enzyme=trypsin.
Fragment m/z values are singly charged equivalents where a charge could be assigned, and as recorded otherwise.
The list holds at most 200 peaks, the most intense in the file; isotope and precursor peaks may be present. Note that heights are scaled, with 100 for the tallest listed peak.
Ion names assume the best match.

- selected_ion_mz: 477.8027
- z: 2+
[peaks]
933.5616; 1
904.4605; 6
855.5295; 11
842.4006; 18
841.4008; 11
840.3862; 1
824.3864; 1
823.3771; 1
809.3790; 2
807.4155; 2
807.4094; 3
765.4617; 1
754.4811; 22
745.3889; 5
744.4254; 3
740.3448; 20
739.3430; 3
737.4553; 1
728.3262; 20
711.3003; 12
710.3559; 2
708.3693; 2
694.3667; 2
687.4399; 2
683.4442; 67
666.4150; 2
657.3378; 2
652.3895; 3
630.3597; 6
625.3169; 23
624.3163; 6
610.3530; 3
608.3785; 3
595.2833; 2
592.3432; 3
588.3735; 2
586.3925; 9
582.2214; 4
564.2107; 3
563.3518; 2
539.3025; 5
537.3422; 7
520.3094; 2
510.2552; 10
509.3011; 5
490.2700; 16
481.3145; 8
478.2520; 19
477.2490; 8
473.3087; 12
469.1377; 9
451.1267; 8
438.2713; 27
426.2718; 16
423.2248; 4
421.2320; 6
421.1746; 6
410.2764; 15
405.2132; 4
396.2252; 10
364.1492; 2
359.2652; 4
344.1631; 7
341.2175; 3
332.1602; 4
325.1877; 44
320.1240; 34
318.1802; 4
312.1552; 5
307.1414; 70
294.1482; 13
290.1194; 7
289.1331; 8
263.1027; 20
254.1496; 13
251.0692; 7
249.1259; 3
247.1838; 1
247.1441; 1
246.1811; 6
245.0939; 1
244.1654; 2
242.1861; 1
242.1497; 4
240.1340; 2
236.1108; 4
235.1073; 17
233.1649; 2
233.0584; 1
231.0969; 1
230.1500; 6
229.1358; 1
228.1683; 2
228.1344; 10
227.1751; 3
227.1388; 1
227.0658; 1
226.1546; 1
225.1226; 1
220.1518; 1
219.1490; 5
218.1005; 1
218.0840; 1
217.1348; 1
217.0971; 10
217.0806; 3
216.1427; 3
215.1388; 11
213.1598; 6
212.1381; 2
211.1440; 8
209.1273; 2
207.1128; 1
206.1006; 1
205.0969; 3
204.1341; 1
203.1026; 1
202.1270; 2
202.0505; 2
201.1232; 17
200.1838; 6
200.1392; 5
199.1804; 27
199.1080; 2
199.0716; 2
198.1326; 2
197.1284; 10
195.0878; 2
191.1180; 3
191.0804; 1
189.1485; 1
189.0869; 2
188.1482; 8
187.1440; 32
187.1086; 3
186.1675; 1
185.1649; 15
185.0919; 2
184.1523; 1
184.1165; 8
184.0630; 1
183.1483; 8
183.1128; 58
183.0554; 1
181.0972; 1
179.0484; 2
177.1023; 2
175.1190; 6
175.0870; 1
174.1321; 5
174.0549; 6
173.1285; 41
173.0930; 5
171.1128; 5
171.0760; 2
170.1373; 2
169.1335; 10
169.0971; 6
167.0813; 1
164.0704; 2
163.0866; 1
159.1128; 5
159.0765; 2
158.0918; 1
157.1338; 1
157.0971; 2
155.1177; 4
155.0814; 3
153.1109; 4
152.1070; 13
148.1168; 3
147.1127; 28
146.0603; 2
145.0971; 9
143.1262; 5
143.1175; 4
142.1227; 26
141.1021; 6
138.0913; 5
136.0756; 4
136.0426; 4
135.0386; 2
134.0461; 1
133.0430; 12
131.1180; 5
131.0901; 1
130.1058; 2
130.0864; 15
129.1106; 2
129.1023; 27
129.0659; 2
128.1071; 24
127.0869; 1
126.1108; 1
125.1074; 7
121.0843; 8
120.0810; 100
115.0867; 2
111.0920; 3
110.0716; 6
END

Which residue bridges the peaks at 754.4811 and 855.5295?
Here the gap is 101.0484, a match for threonine (T) with its residue mass of 101.0477.

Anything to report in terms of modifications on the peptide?
No, nothing to report.

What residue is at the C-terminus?
Lysine, symbol K.

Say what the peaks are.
[(129.1023, "y1-H2O+"), (130.0864, "y1-NH3+"), (130.1058, "y1-H2O+ 13C"), (131.0901, "y1-NH3+ 13C"), (147.1127, "y1+"), (148.1168, "y1+ 13C"), (173.1285, "a2+"), (174.1321, "a2+ 13C"), (183.1128, "b2-H2O+"), (184.1165, "b2-H2O+ 13C"), (201.1232, "b2+"), (202.1270, "b2+ 13C"), (228.1683, "y2-H2O+"), (244.1654, "a3+"), (246.1811, "y2+"), (247.1838, "y2+ 13C"), (254.1496, "b3-H2O+"), (325.1877, "PLN internal"), (341.2175, "LNI internal"), (359.2652, "y3+"), (396.2252, "APLN internal"), (438.2713, "PLNI internal"), (473.3087, "y4+"), (537.3422, "PLNIV internal"), (586.3925, "y5+"), (666.4150, "y6-NH3+"), (683.4442, "y6+"), (737.4553, "y7-NH3+"), (754.4811, "y7+"), (855.5295, "y8+")]

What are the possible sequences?
VTAPLNIVK (confidence 0.99)

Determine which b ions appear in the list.
b2.

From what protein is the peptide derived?
Conserved oligomeric Golgi complex subunit 8 (LOC118268922, A0A2H1X0R0, Spodoptera frugiperda), residues 443 to 451; it is shared, with other genes numbering 1.